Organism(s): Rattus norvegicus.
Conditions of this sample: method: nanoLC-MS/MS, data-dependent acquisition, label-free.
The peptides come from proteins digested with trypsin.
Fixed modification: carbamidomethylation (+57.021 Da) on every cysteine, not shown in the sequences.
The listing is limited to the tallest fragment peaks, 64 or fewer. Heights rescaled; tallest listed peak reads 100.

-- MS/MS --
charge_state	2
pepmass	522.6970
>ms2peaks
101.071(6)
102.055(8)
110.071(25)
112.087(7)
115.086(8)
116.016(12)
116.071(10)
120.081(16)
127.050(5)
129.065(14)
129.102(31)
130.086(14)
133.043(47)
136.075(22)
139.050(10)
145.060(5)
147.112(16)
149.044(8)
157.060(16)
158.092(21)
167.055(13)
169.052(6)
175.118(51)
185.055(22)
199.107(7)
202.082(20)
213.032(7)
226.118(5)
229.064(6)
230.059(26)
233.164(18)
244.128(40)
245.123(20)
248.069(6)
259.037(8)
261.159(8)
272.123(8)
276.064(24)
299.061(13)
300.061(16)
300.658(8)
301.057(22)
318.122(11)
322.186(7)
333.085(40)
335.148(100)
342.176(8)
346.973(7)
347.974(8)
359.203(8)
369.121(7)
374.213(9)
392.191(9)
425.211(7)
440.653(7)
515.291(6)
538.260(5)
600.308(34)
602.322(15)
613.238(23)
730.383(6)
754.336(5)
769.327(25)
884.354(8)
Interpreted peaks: 175.118 y1; 335.148 y2; 613.238 y4; 769.327 y6; 884.354 y7; 276.064 b2; 333.085 b3; 158.092 y1-NH3; 318.122 y2-NH3; 133.043 a1; 248.069 a2; 272.123 internal DGV; 112.087 imm R-NH3; 136.075 imm Y
Sequences that fit: {"CDGVYDCR": "99%"}
PTMs: only the fixed ones | Elemental formula: C40H61N13O16S2 | Theoretical neutral mass: 1043.3801 Da | Cleavages seen: 6 of 7 | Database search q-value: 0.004 | Neutral mass: 1043.379 Da | Order taken from the database: Y5-D6